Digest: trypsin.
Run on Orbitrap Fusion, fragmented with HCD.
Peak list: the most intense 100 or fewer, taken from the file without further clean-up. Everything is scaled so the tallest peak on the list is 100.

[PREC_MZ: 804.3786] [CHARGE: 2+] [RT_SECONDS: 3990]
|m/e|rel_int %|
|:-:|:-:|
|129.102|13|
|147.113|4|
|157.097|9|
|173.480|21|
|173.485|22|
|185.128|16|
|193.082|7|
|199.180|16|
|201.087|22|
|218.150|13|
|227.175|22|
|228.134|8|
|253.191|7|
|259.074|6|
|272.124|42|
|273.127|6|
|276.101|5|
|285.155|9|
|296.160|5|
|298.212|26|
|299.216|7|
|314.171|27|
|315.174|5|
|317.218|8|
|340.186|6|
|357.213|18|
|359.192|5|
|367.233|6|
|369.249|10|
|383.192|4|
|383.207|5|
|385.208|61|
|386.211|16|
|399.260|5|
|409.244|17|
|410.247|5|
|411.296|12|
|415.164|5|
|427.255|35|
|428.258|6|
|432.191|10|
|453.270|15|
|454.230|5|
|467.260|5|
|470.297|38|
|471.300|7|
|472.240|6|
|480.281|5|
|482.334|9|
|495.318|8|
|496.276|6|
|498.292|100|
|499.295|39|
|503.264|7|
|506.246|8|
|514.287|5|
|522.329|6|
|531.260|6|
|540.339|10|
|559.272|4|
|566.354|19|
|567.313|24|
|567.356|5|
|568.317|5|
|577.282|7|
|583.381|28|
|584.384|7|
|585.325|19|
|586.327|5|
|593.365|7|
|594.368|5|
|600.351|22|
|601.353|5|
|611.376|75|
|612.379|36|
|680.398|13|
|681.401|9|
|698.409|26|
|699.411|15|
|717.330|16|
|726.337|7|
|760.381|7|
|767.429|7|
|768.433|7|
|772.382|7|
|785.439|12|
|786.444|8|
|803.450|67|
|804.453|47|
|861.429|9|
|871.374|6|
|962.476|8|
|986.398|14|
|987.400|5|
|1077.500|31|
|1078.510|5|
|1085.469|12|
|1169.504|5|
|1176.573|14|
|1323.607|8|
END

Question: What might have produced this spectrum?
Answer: GVQM[+15.9949]VDTTC[+57.0215]PWVAK (very strong, 99%)

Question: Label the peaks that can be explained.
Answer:
| m/z | ion |
|---|---|
| 129.102 | a2 |
| 147.113 | y1 |
| 157.097 | b2 |
| 218.150 | y2 |
| 285.155 | b3 |
| 317.218 | y3 |
| 415.164 | b4-NH3 |
| 432.191 | b4 |
| 467.260 | b5-CH4SO |
| 503.264 | a5 |
| 531.260 | b5 |
| 600.351 | y5 |
| 601.353 | y5 M+1 |
| 717.330 | y12-H2O++ |
| 726.337 | y12++ |
| 760.381 | y6 |
| 772.382 | p-CH4SO++ |
| 861.429 | y7 |
| 962.476 | y8 |
| 1077.500 | y9 |
| 1078.510 | y9 M+1 |
| 1176.573 | y10 |
| 1323.607 | y11 |
Apparently also in the isolation window: GVAFM[+15.9949]VDNC[+57.0215]SYTAR [z=2] - b3 228.134, y7 871.374, y8 986.398, y9 1085.469